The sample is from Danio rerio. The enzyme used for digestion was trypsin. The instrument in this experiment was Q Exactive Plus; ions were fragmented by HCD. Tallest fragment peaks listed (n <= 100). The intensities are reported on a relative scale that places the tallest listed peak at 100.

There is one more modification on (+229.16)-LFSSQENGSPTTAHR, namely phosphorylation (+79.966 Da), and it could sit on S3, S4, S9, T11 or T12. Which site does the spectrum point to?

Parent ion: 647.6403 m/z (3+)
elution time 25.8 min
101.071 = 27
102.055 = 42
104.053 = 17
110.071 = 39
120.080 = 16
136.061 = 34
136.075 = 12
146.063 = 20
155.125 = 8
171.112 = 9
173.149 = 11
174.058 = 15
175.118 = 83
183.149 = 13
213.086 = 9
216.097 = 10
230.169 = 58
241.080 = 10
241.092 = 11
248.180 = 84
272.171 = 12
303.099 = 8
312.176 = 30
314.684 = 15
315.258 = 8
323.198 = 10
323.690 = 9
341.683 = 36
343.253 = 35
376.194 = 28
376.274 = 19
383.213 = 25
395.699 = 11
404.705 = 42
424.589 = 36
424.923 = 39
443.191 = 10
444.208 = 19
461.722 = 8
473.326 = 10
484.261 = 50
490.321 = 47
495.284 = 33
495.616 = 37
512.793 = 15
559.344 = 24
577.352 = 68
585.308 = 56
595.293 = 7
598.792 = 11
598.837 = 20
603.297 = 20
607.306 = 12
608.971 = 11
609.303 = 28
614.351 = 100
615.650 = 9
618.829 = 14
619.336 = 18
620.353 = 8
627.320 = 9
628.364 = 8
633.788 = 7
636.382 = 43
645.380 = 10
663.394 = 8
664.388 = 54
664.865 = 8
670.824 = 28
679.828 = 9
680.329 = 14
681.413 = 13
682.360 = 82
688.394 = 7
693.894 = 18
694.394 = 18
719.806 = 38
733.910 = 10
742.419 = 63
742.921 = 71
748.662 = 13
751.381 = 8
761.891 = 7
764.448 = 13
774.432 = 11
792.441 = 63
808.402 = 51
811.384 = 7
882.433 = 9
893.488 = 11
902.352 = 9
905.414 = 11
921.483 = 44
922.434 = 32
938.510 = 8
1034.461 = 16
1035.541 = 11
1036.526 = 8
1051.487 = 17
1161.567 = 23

Fits S9, not T11: y_6^2 at 341.683, y_5 at 585.308 and y_6 at 682.360. It is S9, and not T12, that fits y_4 at 484.261, y_5 at 585.308 and y_6 at 682.360. Modification at S9 explains b_4 at 664.388, b_5 at 792.441 and b_6 at 921.483; modification at S4 does not. S9 carries the modification: (+229.16)-LFSSQENGS(+79.97)PTTAHR.

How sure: firm, 99%
Assignments: immonium Q 101.07, immonium E 102.06, immonium H 110.07, immonium F 120.08, y_1 175.12, int SQ 216.10, intact tag 230.17, y_2 312.18, a_1 315.26, y_6^2 341.68, b_1 343.25, y_7-H3PO4^2 376.19, y_3 383.21, y_8-H3PO4^2 404.71, y_9-H3PO4^2 461.72, y_4 484.26, b_2 490.32, b_3-H2O 559.34, b_3 577.35, y_5 585.31, y_12-H3PO4^2 633.79, b_4 664.39, y_6 682.36, y_7-H3PO4 751.38, a_5 764.45, b_5-H2O 774.43, b_5 792.44, y_8-H3PO4 808.40, a_6 893.49, b_6 921.48, y_10-H3PO4 1051.49, b_9-H3PO4 1161.57